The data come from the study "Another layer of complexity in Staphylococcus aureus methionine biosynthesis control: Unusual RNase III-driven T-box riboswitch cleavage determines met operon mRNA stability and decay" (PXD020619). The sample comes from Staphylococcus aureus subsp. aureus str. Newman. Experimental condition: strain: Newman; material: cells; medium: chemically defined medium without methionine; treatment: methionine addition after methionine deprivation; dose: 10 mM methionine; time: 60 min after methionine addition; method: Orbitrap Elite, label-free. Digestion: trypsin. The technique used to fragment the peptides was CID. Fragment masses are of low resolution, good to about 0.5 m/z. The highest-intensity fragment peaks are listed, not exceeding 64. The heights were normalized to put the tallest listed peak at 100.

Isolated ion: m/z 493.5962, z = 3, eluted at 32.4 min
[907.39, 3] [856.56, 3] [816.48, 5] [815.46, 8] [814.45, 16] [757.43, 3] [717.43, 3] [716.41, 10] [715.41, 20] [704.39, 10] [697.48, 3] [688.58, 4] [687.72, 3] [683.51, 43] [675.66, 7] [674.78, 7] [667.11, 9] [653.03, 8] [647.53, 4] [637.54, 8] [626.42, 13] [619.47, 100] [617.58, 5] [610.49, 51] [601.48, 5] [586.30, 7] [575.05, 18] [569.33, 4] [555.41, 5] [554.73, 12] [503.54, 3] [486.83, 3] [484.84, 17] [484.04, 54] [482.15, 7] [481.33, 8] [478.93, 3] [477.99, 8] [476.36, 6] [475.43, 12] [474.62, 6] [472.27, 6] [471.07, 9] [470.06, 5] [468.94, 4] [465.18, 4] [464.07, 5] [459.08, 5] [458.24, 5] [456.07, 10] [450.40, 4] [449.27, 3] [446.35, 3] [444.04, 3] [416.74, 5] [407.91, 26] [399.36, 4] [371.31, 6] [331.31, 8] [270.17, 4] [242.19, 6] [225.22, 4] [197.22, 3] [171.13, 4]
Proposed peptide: LKEFEKEEDAIK 0.99
Mass error: +0.2 ppm; Matched intensity: 47%; Bonds covered: 10 of 11; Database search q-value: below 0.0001; Protein: Uncharacterized protein (NWMN_0958, A0A0H3KFP6); Organism: Staphylococcus aureus; Order not fixed by the main ion series: none
Fragment ions:
[907.39, 3] [?] [856.56, 3] [?] [816.48, 5] [?] [815.46, 8] [y7-H2O+i] [814.45, 16] [y7-H2O] [757.43, 3] [?] [717.43, 3] [?] [716.41, 10] [?] [715.41, 20] [?] [704.39, 10] [y6] [697.48, 3] [?] [688.58, 4] [?] [687.72, 3] [?] [683.51, 43] [y11(2+)] [675.66, 7] [?] [674.78, 7] [?] [667.11, 9] [b11(2+)] [653.03, 8] [?] [647.53, 4] [?] [637.54, 8] [?] [626.42, 13] [?] [619.47, 100] [y10(2+)] [617.58, 5] [?] [610.49, 51] [b10(2+)] [601.48, 5] [?] [586.30, 7] [?] [575.05, 18] [b9(2+)] [569.33, 4] [?] [555.41, 5] [?] [554.73, 12] [y9(2+)] [503.54, 3] [?] [486.83, 3] [?] [484.84, 17] [?] [484.04, 54] [?] [482.15, 7] [?] [481.33, 8] [y8(2+)] [478.93, 3] [?] [477.99, 8] [?] [476.36, 6] [?] [475.43, 12] [?] [474.62, 6] [?] [472.27, 6] [?] [471.07, 9] [?] [470.06, 5] [?] [468.94, 4] [?] [465.18, 4] [?] [464.07, 5] [?] [459.08, 5] [?] [458.24, 5] [?] [456.07, 10] [y11(3+)] [450.40, 4] [?] [449.27, 3] [?] [446.35, 3] [y4] [444.04, 3] [?] [416.74, 5] [y7(2+)] [407.91, 26] [?] [399.36, 4] [?] [371.31, 6] [b3] [331.31, 8] [y3] [270.17, 4] [?] [242.19, 6] [?] [225.22, 4] [b2-NH3] [197.22, 3] [?] [171.13, 4] [?]